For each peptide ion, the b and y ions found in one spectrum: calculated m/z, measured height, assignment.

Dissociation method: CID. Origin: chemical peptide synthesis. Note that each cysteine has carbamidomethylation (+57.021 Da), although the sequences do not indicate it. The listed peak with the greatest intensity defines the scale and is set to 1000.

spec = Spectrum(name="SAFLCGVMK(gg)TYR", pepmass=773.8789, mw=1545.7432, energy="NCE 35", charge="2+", MZ=[306.145, 338.182, 419.229, 439.230, 456.242, 484.753, 564.768, 579.260, 605.291, 621.310, 636.281, 681.368, 686.823, 694.844, 730.363, 735.349, 812.408, 866.390, 911.477, 968.498, 1108.528, 1128.529, 1209.575, 1241.613, 1372.639], intensity=[120, 140, 120, 360, 80, 80, 180, 90, 50, 400, 90, 400, 230, 550, 1000, 320, 550, 120, 120, 460, 130, 520, 70, 110, 90], assignment=["b3", "y2", "b4", "y3", "y6^2", "y7^2", "y8^2", "b5", "b10^2", "y9^2", "b6", "y4", "b11^2", "y10^2", "y11^2", "b7", "y5", "b8", "y6", "y7", "b9", "y8", "b10", "y9", "b11"])

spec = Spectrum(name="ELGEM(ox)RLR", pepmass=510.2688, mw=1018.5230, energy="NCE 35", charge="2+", MZ=[175.119, 288.203, 296.173, 300.155, 360.695, 389.205, 429.198, 445.747, 591.340, 720.382, 845.419, 890.488], intensity=[208, 125, 458, 42, 83, 83, 83, 1000, 83, 83, 208, 42], assignment=["y1", "y2", "y4^2", "b3", "y5^2", "y6^2", "b4", "y7^2", "y4", "y5", "b7", "y7"])

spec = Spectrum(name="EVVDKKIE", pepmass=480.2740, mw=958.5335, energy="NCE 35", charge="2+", MZ=[148.060, 229.118, 261.145, 366.219, 389.239, 406.747, 415.753, 443.214, 517.334, 632.361, 699.404, 731.430, 812.488], intensity=[200, 400, 200, 800, 600, 800, 800, 200, 800, 600, 200, 1000, 200], assignment=["y1", "b2", "y2", "y6^2", "y3", "b7^2", "y7^2", "b4", "y4", "y5", "b6", "y6", "b7"])

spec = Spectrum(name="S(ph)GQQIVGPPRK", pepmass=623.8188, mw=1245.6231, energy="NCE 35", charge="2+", MZ=[303.214, 327.208, 353.086, 383.750, 400.267, 447.780, 481.144, 497.319, 511.809, 540.320, 550.766, 554.341, 594.228, 653.409, 693.297, 750.318, 766.493, 894.552, 1100.525], intensity=[20, 20, 70, 40, 50, 130, 230, 470, 120, 720, 40, 1000, 270, 650, 60, 20, 170, 300, 50], assignment=["y2", "y6^2", "b3", "y7^2", "y3", "y8^2", "b4", "y4", "y9^2", "y10^2", "b10^2", "y5", "b5", "y6", "b6", "b7", "y7", "y8", "b10"])

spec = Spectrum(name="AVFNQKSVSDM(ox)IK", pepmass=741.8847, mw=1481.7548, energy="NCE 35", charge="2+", MZ=[260.197, 318.181, 407.232, 432.224, 437.743, 481.259, 522.259, 526.276, 538.772, 560.283, 583.298, 609.291, 612.290, 656.832, 668.832, 688.378, 706.366, 708.360, 775.410, 795.392, 874.478, 961.510, 1076.537, 1165.588, 1223.573, 1312.657, 1336.657], intensity=[20, 30, 130, 60, 10, 10, 120, 10, 10, 30, 80, 340, 800, 1000, 40, 370, 60, 150, 40, 890, 120, 60, 70, 50, 50, 40, 130], assignment=["y2", "b3", "y3", "b4", "b8^2", "b9^2", "y4", "y9^2", "b10^2", "b5", "y10^2", "y5", "b11^2", "y11^2", "b12^2", "b6", "y12^2", "y6", "b7", "y7", "b8", "b9", "b10", "y10", "b11", "y11", "b12"])

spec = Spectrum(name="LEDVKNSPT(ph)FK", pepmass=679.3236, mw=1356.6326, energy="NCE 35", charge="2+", MZ=[243.134, 293.166, 294.181, 350.187, 358.161, 387.165, 393.703, 442.230, 457.229, 475.195, 500.747, 532.737, 558.260, 572.248, 585.324, 606.271, 622.782, 659.280, 699.367, 773.323, 786.399, 883.452, 901.418, 1000.486, 1064.466, 1115.513, 1211.534], intensity=[80, 70, 220, 120, 290, 20, 40, 1000, 160, 100, 90, 50, 290, 150, 240, 110, 350, 120, 100, 170, 170, 70, 180, 130, 70, 100, 100], assignment=["b2", "b5^2", "y2", "b6^2", "b3", "y6^2", "b7^2", "b8^2", "b4", "y3", "y8^2", "b9^2", "y9^2", "y4", "b5", "b10^2", "y10^2", "y5", "b6", "y6", "b7", "b8", "y7", "y8", "b9", "y9", "b10"])

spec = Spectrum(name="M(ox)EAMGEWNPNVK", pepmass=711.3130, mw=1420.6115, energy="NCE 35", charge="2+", MZ=[246.181, 277.085, 348.122, 360.224, 457.277, 472.235, 479.163, 536.184, 537.755, 571.320, 573.274, 637.795, 665.227, 757.399, 851.306, 886.442, 943.463, 965.349, 1062.402, 1074.504, 1145.541, 1176.445, 1274.583, 1275.513], intensity=[20, 200, 480, 30, 740, 20, 210, 50, 20, 410, 30, 30, 220, 490, 230, 160, 1000, 430, 10, 570, 350, 30, 30, 160], assignment=["y2", "b2", "b3", "y3", "y4", "y8^2", "b4", "b5", "y9^2", "y5", "y10^2", "y11^2", "b6", "y6", "b7", "y7", "y8", "b8", "b9", "y9", "y10", "b10", "y11", "b11"])

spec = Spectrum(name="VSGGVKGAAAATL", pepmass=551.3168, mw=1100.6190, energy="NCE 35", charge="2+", MZ=[187.108, 233.150, 301.151, 304.187, 375.224, 399.727, 400.219, 401.245, 435.246, 446.261, 458.267, 485.769, 501.783, 528.314, 574.320, 656.373, 702.414, 727.410, 798.447, 869.484, 915.526, 970.532], intensity=[24, 224, 24, 47, 24, 35, 94, 12, 188, 35, 35, 1000, 24, 71, 24, 71, 82, 106, 188, 588, 47, 35], assignment=["b2", "y2", "b4", "y3", "y4", "b10^2", "b5", "y9^2", "b11^2", "y5", "y11^2", "b12^2", "y12^2", "b6", "y7", "b8", "y8", "b9", "b10", "b11", "y11", "b12"])

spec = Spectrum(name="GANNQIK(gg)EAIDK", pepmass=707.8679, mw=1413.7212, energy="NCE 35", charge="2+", MZ=[243.109, 262.140, 357.152, 375.224, 446.261, 465.766, 485.210, 520.760, 529.796, 575.304, 577.302, 586.817, 598.294, 634.815, 643.839, 679.357, 817.441, 840.432, 930.525, 969.475, 1040.512, 1058.584, 1153.596, 1172.627, 1268.623, 1286.670], intensity=[50, 340, 110, 250, 460, 20, 150, 50, 30, 670, 20, 300, 170, 30, 820, 220, 1000, 290, 700, 240, 170, 190, 430, 140, 170, 20], assignment=["b3", "y2", "b4", "y3", "y4", "y7^2", "b5", "b9^2", "y8^2", "y5", "b10^2", "y9^2", "b6", "b11^2", "y10^2", "y11^2", "y6", "b7", "y7", "b8", "b9", "y8", "b10", "y9", "b11", "y10"])

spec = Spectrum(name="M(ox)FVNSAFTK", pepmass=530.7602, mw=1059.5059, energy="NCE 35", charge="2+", MZ=[233.637, 248.160, 295.111, 383.708, 394.180, 395.229, 466.266, 508.222, 553.298, 595.254, 666.292, 667.341, 766.409, 813.360, 913.478, 914.408], intensity=[53, 70, 368, 18, 526, 211, 105, 140, 193, 35, 53, 1000, 982, 53, 123, 88], assignment=["y4^2", "y2", "b2", "y7^2", "b3", "y3", "y4", "b4", "y5", "b5", "b6", "y6", "y7", "b7", "y8", "b8"])